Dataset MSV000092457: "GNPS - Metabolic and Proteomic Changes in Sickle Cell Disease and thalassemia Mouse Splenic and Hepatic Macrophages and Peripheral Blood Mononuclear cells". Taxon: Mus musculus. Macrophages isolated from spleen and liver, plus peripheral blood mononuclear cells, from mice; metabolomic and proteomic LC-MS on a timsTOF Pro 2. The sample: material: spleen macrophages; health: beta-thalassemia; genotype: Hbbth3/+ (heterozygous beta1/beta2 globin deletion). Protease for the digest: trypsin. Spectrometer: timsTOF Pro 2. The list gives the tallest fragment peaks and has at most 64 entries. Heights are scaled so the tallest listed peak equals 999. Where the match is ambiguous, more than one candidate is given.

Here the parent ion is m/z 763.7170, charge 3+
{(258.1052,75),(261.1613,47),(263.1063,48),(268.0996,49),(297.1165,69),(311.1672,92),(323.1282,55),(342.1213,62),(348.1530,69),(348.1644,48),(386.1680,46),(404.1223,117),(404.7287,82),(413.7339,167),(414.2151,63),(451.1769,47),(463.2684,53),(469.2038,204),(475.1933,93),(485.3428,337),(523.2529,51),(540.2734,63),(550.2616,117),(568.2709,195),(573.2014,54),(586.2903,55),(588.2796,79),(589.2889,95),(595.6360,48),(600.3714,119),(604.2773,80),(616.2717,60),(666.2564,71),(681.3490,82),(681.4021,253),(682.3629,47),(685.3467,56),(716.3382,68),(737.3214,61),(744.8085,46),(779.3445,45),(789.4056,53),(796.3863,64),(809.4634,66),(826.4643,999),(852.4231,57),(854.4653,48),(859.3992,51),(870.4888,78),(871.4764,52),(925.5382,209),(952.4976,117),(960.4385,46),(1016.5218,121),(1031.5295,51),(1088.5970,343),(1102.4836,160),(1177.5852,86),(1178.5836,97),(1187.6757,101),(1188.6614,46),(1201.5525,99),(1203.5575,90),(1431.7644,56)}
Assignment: EQGATVLC[Carbamidomethyl]GGEVYVPEDPKLK
Assignment confidence: 99%
Runners-up: -
Modifications: carbamidomethylation on C8
Formula: C100H161N25O34S
Precursor error: -2.9 ppm
Share of listed intensity explained: 58%
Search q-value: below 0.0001
Precursor neutral mass: 2288.129 Da
Peak labels: 826.46 (y7), 1088.60 (y9), 485.34 (y4), 925.54 (y8), 469.20 (b5-H2O), 568.27 (b6-H2O), 413.73 (y7++), 1102.48 (b11), 1016.52 (y19++), 600.37 (y5), 404.12 (internal-C[Carbamidomethyl]GGE), 952.50 (y17++), 1187.68 (y10), 1201.55 (b12), 404.73 (y7-H2O++), 681.35 (b7-H2O), 258.11 (b2), 297.12 (b3-H2O), 852.42 (y15++), 586.29 (b6), 463.27 (y8++), 859.40 (b8), 386.17 (b4)